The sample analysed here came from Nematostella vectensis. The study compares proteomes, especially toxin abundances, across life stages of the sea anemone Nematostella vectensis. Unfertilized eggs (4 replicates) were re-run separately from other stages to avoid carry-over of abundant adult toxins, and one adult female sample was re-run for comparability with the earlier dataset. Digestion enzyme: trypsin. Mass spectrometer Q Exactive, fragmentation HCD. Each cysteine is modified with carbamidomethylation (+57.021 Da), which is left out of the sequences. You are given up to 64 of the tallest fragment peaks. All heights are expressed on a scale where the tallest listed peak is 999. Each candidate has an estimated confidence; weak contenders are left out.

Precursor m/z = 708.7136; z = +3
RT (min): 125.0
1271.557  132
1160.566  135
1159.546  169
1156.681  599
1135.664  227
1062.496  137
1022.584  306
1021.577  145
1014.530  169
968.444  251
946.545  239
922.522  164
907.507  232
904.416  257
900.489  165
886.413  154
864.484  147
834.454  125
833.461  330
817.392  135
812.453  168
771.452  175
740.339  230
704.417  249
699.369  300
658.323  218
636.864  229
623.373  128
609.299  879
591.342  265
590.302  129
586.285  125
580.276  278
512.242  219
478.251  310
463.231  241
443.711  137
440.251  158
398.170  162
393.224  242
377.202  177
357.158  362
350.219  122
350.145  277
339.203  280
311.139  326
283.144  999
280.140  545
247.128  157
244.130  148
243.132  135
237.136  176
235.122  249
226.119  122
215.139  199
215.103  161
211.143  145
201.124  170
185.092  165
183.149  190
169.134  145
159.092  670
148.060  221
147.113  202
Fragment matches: y1+ +K 147.113, y3+ +TE 377.202, y4+ +T 478.251, y5+ +I 591.342, y6+ +I 704.417, y7+ +E 833.461, y8+ +L 946.545, y10+ +PL 1156.681, y16++ 907.507, b2+ +YF 311.139, b3+ +S 398.170, b8+ 968.444, b10-H2O+ 1160.566, a2+ 283.144, int(PVDK) 440.251
Matches:
- YFSPVDKMPLLEIITTEK, 0.99
Modified residues: none
Molecular formula: C99H158N20O29S
Cleavages seen: 10 of 17
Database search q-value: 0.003
Protein match: Enoyl-CoA hydratase (NEMVEDRAFT_v1g195800, A7T5A3)
Location: 143-160
Species: Nematostella vectensis
Cleavage: one end was not made by the enzyme
Order not fixed by the main ion series: Y1-F2, P4-M8, P9-L10, T16-E17